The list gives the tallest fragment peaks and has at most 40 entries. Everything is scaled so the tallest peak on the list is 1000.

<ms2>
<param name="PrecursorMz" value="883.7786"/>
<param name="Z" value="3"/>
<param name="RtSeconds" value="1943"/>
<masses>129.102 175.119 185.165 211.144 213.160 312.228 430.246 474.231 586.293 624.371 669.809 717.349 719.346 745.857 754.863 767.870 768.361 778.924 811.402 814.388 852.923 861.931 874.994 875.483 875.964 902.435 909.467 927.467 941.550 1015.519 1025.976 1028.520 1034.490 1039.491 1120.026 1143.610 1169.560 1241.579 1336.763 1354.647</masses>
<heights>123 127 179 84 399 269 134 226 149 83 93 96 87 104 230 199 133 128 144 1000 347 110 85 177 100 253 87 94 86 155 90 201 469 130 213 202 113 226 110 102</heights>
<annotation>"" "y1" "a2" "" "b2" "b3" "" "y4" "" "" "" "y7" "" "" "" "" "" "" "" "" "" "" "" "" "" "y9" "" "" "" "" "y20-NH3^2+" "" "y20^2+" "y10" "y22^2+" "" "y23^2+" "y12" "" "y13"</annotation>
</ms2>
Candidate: VLVVGNPCNTNALIAMHNASGVPSDR
Confidence: fairly confident, 90%
Modified residues: none
Molecular formula: C111H185N35O36S2
Calculated mass: 2648.3163 Da
Precursor error: -0.9 ppm
Bonds covered: 11 of 25
Stretches of unproven order: V1-L2, G5-N6, P7-L13, A15-M16, N18-A19, S20-V22, P23-D25

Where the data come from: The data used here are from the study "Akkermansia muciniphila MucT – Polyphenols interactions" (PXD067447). The biological source of the sample is Akkermansia muciniphila ATCC BAA-835. Sample details: strain: MucT (ATCC BAA-835); material: cells; medium: basal medium; treatment: vehicle control; time: 21 h. The peptides come from proteins digested with trypsin. These are HCD spectra acquired on Orbitrap Exploris 480.